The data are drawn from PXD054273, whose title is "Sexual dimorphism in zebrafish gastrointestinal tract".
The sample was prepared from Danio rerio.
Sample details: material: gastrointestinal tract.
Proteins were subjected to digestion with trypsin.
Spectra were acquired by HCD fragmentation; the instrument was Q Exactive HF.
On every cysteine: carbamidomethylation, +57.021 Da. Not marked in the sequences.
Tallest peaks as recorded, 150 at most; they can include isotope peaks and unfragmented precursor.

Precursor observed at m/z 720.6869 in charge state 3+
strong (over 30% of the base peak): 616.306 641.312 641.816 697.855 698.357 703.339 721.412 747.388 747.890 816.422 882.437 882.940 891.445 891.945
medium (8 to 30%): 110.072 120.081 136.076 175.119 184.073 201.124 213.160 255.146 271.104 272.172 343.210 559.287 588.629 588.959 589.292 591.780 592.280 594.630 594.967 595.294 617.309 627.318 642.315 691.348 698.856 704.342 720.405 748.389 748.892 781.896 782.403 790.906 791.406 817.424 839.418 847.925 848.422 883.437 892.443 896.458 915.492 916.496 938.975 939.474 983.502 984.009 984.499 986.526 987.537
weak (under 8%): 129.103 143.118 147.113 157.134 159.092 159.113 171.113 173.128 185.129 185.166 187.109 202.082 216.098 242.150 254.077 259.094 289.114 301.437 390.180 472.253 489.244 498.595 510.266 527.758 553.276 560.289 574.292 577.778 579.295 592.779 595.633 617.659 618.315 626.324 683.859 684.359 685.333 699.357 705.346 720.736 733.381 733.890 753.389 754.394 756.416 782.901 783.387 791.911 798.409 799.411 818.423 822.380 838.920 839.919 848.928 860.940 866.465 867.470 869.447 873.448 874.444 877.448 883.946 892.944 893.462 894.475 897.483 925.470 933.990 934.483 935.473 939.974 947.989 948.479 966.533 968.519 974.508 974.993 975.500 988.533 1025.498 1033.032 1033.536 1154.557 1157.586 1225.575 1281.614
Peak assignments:
m/z 390.180: y3 +HAY
m/z 489.244: y4 +V
m/z 691.348: y6 +TT
m/z 822.380: y7 +M
m/z 935.473: y8 +L
m/z 213.160: b2 +VI
m/z 579.295: b5 +HDN
m/z 783.387: b7 +FG
m/z 896.458: b8 +I
m/z 1025.498: b9 +E
m/z 1154.557: b10 +E
m/z 577.778: b10++
m/z 1225.575: b11 +A
m/z 839.418: y15-H2O++
m/z 185.166: a2
m/z 110.072: imm(H)
m/z 120.081: imm(F)
m/z 136.076: imm(Y)
m/z 839.919: y15-H2O++ isotope
Rank 1: VIHDNFGIEEALMTTVHAY, probable
Mods: none
Molecular formula: C97H146N24O30S
Precursor mass error: +1.4 ppm
Share of listed intensity explained: 7%
Bond coverage: 11 of 18
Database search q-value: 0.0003
Protein match: Glyceraldehyde-3-phosphate dehydrogenase 2 (gapdh-2, Q5MJ86)
Residues: 163-181
Protein's organism: Danio rerio